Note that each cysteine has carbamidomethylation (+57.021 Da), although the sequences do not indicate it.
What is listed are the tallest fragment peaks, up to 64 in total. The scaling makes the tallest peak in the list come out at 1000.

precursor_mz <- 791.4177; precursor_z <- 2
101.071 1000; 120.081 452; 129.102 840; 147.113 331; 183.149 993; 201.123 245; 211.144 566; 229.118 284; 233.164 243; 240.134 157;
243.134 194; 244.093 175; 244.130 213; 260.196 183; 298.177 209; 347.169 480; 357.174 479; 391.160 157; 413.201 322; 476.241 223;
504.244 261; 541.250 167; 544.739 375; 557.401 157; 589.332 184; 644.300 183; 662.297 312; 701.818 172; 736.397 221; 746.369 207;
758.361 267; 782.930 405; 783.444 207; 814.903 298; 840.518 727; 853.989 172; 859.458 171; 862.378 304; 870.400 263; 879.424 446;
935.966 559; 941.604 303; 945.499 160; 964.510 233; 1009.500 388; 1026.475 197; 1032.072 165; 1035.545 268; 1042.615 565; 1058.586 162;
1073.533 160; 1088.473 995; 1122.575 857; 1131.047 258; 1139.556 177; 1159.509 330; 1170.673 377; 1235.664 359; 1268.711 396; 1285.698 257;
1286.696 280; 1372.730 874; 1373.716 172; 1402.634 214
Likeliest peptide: FAQISADIFSANGIK
Posterior probability: 0.99
Molecular formula: C72H112N18O22; Precursor mass error: +0.6 ppm; Share of listed intensity explained: 25%; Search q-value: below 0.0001; Observed mass: 1580.821 Da; Residues the ladder does not order: F1-Q3, D7-I8, S10-G13
Annotation:
- y1+, 147.113
- y2+, 260.196
- y6+, 589.332
- y7+, 736.397
- y9+, 964.510
- y10+, 1035.545
- y11+, 1122.575
- y12+, 1235.664
- b3+, 347.169
- y1-H2O+, 129.102
- Imm-Q, 101.071
- Imm-F, 120.081
Probable co-eluting peptide: LDQFLELIDKAPEAEGEEKAE (3+), giving b2+ 229.118, b3+ 357.174, b4+ 504.244, y6+ 662.297, b6+ 746.369, b7+ 859.458, y8+ 862.378, y10+ 1088.473, y11+ 1159.509, b11+ 1286.696, y13+ 1402.634

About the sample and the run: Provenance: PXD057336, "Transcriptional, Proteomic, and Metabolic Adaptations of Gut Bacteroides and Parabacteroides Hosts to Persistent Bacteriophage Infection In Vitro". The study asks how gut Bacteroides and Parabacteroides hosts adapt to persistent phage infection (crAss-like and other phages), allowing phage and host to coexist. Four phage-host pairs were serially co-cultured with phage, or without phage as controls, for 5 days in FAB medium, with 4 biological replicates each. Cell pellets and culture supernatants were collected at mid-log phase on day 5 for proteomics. The digesting enzyme was trypsin. Spectra were acquired by HCD fragmentation; the instrument was Orbitrap Exploris 480.